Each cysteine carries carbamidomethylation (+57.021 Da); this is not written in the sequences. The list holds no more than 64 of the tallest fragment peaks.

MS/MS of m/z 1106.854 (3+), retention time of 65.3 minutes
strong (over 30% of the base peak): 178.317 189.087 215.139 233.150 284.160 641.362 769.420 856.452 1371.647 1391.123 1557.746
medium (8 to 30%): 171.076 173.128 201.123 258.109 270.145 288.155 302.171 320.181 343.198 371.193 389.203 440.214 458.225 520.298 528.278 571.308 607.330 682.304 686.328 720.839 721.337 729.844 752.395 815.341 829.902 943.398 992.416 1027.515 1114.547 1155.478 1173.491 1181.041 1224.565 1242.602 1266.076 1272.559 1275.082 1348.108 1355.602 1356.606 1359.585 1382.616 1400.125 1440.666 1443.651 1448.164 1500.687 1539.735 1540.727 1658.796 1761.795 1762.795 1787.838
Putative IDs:
#1 KVDNALQSGNSQESVTEQDSKDSTYSLSSTL (very strong, 99%)
PTMs: none; Molecular formula: C135H220N38O59; Calculated mass: 3317.5383 Da; Cleavages seen: 20 of 30; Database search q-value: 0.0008
What each peak is: 233.150 is y2, 769.420 is b7, 641.362 is b6, 1391.123 is b26-H2O++, 1557.746 is b15, 1371.647 is b13, 856.452 is b8, 189.087 is ST internal, 215.139 is y2-H2O, 258.109 is QE internal, 1275.082 is b24++, 1027.515 is b10, 201.123 is VT internal, 1400.125 is b26++, 1266.076 is b24-H2O++, 1181.041 is b22++, 686.328 is b13++, 173.128 is VT-CO internal, 440.214 is b4-NH3, 1348.108 is b25-NH3++, 1242.602 is b12, 1114.547 is b11, 721.337 is b14-NH3++, 528.278 is b5, 1356.606 is b25++, 1762.795 is y16 isotope, 288.155 is SVT internal, 1540.727 is b15-NH3, 1787.838 is b17, 389.203 is y4-H2O, 458.225 is VTEQ internal, 302.171 is y3-H2O, 320.181 is y3, 607.330 is y6, 1448.164 is b27-NH3++, 1224.565 is b23++, 752.395 is b7-NH3, 1658.796 is b16, 343.198 is b3, 1761.795 is y16, 720.839 is b14-H2O++, 270.145 is SVT-H2O internal, 829.902 is b16++, 171.076 is ST-H2O internal, 1539.735 is b15-H2O, 520.298 is y5, 729.844 is b14++, 1440.666 is b14-H2O

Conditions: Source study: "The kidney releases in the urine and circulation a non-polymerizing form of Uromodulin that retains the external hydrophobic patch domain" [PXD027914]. Species: Homo sapiens. Sample details: method: Orbitrap Fusion Lumos, chymotrypsin digest, EThcD. enzyme=chymotrypsin. The technique used to fragment the peptides was HCD.